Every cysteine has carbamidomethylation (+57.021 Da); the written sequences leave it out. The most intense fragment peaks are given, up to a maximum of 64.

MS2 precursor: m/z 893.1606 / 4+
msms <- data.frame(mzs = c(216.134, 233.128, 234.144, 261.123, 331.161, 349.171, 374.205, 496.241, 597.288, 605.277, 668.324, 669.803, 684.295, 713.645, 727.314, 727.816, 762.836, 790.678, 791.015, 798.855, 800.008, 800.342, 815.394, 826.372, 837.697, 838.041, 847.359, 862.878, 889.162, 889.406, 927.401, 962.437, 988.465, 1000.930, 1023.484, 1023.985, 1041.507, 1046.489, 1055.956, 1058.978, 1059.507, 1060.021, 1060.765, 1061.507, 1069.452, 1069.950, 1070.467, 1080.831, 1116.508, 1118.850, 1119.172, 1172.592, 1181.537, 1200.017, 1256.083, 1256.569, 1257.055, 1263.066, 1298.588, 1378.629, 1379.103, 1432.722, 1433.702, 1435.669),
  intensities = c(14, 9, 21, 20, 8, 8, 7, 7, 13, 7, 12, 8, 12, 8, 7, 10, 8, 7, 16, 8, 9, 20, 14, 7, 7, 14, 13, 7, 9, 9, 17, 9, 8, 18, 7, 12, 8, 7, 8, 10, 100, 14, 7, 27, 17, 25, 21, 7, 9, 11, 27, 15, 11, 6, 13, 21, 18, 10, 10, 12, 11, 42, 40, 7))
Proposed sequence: SKDSEHYKAYEDAAEEFHPYIPFFATFDSK
Reliability: 0.99
Mods: none | Calculated monoisotopic mass: 3568.6099 Da | Mass error: +0.9 ppm | Intensity explained: 60% | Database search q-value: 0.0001 | Protein match: Calsequestrin-1 (Casq1, O09165) | Residues: 188-217 | Taxon: Mus musculus | Observed mass: 3568.613 Da
Assigned peaks:
1059.507,y9
1432.722,y12
1069.950,b18^2 isotope
234.144,y2
800.342,b20^3 isotope
261.123,internal-PY
1000.930,b17^2
927.401,b16^2
1069.452,b18^2
1172.592,y10
216.134,b2
815.394,y7
847.359,b7
597.288,y5
1256.083,b21^2
684.295,b6
1023.985,y17^2 isotope
668.324,y6
1118.850,y28^3
727.816,b12^2 isotope
233.128,internal-PY-28
1116.508,y19^2
800.008,b20^3
669.803,b11^2
762.836,b13^2
349.171,y3
331.161,b3
1041.507,y9-18
496.241,y4
1046.489,b9
727.314,b12^2
1023.484,y17^2
374.205,internal-PYI
837.697,b21^3
862.878,b15^2
605.277,b10^2

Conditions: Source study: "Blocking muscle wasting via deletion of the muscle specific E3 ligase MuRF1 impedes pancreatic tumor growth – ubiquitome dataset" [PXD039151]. The sample was prepared from Mus musculus. Sample conditions: material: tibialis anterior muscle (pooled); extract: diGly (K-ε-GG) ubiquitin remnant peptide enrichment. The sample was digested using trypsin. Which instrument and fragmentation? Orbitrap Fusion Lumos and HCD.